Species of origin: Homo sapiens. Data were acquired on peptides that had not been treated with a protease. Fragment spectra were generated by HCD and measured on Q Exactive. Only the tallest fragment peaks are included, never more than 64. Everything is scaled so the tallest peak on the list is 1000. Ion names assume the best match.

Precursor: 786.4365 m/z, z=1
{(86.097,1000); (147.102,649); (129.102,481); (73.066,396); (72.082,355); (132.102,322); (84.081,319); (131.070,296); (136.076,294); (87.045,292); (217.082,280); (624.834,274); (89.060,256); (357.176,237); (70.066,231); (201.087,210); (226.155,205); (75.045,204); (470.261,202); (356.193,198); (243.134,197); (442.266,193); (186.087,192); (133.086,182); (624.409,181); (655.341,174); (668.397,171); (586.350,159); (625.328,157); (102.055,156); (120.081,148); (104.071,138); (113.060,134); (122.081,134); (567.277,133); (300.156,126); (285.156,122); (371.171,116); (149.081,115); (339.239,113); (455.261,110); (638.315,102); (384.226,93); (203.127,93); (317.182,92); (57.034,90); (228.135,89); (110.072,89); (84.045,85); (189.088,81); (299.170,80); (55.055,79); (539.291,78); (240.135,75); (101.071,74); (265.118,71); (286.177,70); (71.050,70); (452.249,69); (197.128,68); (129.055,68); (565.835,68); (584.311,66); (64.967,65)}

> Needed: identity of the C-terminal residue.
L/I, that is, leucine or isoleucine.

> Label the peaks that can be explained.
y_1: 132.102
y_3: 317.182
y_6: 586.350
b_2: 201.087
b_3: 300.156
b_4: 357.176
b_5: 470.261
b_6: 584.311
b_7: 655.341
y_3-H2O: 299.170
b_5-H2O: 452.249
b_6-NH3: 567.277
b_7-NH3: 638.315
a_5: 442.266
int GLN: 285.156
int GLNA: 356.193
int VGLN: 384.226
Imm-V: 72.082
Imm-E-H2O: 84.045
Imm-L/I: 86.097
Imm-E: 102.055

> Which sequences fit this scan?
1. AEVGLNAL - 98%

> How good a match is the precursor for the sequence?
Error +1.2 ppm vs. calculated m/z 786.4356.

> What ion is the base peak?
That peak, m/z 86.097, is Imm-L/I: the immonium ion of leucine or isoleucine.

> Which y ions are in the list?
y1, y3 and y6.

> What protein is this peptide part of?
DNA-dependent protein kinase catalytic subunit (PRKDC, P78527), residues 766 to 773.